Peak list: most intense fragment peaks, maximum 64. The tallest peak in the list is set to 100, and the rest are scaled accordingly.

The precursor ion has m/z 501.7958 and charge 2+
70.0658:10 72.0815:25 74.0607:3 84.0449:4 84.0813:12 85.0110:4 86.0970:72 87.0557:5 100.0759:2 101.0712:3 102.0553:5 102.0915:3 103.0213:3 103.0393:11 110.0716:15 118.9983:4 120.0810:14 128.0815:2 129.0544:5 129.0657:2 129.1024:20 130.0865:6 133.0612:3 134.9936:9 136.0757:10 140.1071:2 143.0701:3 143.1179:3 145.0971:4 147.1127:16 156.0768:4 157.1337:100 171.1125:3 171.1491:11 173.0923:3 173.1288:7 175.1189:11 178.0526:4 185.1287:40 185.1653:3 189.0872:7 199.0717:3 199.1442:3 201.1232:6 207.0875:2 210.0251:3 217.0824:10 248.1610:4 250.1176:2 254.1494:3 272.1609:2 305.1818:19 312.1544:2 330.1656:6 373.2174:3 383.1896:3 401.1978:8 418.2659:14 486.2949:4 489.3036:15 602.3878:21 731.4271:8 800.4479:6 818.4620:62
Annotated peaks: y1 = 147.1127 | y2 = 248.1610 | y3 = 305.1818 | y4 = 418.2659 | y5 = 489.3036 | y6 = 602.3878 | y7 = 731.4271 | y8 = 818.4620 | b2 = 185.1287 | b3 = 272.1609 | y1-H2O = 129.1024 | y1-NH3 = 130.0865 | y8-H2O = 800.4479 | b3-H2O = 254.1494 | b4-H2O = 383.1896 | a2 = 157.1337 | int(LG-CO) = 143.1179 | int(LG) = 171.1125 | int(LS-CO) = 173.1288 | int(SE-CO) = 189.0872 | int(SE-H2O) = 199.0717 | int(LS) = 201.1232 | int(SE) = 217.0824 | int(LSE-H2O) = 312.1544 | int(LSE) = 330.1656 | imm(T) = 74.0607 | imm(E-H2O) = 84.0449 | imm(K-NH3) = 84.0813 | imm(L/I) = 86.0970 | imm(E) = 102.0553
Peptide candidates: {"ALSELALGTK": "99%"}
Modified residues: none
Calculated mass: 1001.5757 Da
Precursor mass error: +1.3 ppm
Bond coverage: 8 of 9
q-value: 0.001
From protein: Importin subunit beta-4 (KAP123, P40069)
Neutral mass: 1001.577 Da
Cleavage: one end was not made by the enzyme
Order not fixed by the main ion series: A1-L2

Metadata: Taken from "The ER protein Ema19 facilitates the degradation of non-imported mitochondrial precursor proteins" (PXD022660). The study's record names Chlamydomonas reinhardtii and Saccharomyces cerevisiae. Sample conditions: material: cell lysate; medium: full medium with 2% glucose; extract: GFP-Trap co-immunoprecipitation, on-bead tryptic digest. Digestion: trypsin. The instrument used was Q Exactive HF. Note that fragments of known charge are reported as if singly charged.